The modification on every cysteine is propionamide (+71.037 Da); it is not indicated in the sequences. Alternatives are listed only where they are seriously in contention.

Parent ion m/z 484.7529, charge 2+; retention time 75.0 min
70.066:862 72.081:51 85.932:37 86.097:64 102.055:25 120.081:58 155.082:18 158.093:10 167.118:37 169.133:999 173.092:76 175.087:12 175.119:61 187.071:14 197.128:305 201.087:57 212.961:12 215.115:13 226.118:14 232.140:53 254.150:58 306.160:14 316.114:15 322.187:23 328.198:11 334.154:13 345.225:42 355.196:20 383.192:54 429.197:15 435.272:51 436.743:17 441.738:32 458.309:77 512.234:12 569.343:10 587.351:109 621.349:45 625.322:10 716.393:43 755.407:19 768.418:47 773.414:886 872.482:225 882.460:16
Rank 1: AEFWLFR
Posterior probability: 90%
Elemental formula: C49H65N11O10
Calculated mass: 967.4916 Da
Backbone bonds with an ion: 5 of 6
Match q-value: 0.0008
Taxon: Bos taurus
Residues whose order the peaks leave open: A1-E2
Peak annotations:
| m/z | ion |
|---|---|
| 86.10 | Imm-L/I |
| 102.06 | Imm-E |
| 120.08 | Imm-F |
| 158.09 | y1-NH3+ |
| 173.09 | a2+ |
| 175.12 | y1+ |
| 201.09 | b2+ |
| 322.19 | y2+ |
| 435.27 | y3+ |
| 621.35 | y4+ |
| 768.42 | y5+ |

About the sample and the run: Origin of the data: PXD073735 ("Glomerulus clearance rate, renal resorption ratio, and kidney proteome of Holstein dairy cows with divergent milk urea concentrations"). Source species: Bos taurus. Sample details: strain: German Holstein; material: kidney cortex and medulla; medium: total mixed ration, 15% crude protein. Protein cleavage by trypsin. The peptides were measured on Q Exactive HF.